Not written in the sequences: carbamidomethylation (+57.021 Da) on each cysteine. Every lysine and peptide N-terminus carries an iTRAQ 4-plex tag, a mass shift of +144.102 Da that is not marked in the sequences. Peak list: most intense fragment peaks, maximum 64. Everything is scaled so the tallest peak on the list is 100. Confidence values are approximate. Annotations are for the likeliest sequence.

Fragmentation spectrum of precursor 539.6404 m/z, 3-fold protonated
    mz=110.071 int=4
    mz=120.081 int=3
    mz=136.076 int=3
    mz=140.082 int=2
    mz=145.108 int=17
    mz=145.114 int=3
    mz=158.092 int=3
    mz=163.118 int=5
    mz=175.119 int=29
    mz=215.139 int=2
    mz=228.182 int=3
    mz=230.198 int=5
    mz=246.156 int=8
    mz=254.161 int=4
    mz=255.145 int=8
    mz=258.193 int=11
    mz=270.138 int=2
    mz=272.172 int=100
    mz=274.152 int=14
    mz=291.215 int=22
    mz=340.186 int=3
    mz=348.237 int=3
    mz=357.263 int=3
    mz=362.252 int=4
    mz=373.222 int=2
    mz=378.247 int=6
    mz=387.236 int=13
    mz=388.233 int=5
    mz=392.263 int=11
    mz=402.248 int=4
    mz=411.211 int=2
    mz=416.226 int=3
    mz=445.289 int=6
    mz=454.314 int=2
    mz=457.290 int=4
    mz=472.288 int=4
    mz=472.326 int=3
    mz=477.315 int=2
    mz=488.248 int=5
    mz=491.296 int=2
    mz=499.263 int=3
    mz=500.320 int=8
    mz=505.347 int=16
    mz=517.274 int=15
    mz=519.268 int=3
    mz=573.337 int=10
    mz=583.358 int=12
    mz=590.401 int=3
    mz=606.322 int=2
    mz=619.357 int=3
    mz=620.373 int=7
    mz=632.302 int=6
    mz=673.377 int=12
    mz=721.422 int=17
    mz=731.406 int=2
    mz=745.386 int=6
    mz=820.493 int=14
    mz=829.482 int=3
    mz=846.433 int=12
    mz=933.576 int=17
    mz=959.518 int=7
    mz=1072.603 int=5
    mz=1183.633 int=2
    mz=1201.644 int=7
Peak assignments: 145.108 [tag ion] | 158.092 [y1-NH3+] | 175.119 [y1+] | 215.139 [int LT] | 246.156 [a1+] | 254.161 [y2-H2O+] | 255.145 [y2-NH3+] | 272.172 [y2+] | 274.152 [b1+] | 387.236 [b2+] | 388.233 [int KD] | 402.248 [int EK] | 472.326 [a3+] | 499.263 [int DEK-H2O] | 500.320 [b3+] | 517.274 [int DEK] | 583.358 [b4-H2O+] | 632.302 [int DEKD] | 673.377 [b9++] | 829.482 [b6+]
Hits: {"ELLTLDEKDPR": "99%"}
Mods: only the fixed ones
Formula: C65[13C]6H121N17[15N]2O23
Monoisotopic mass: 1615.9025 Da
Mass error: -1.9 ppm
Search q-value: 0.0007
Source protein: Small ribosomal subunit protein uS4 (Rps9, Q6ZWN5)
Position in protein: 59-69
Neutral mass: 1615.899 Da
Order taken from the database: T4-D6, E7-D9

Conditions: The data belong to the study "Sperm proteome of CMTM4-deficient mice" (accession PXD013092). The sample was taken from Mus musculus. Recorded for this sample: material: sperm; itraq mix: Cmtm4 knockout and wild type. Protein digestion was performed with trypsin. Data were collected on Q Exactive.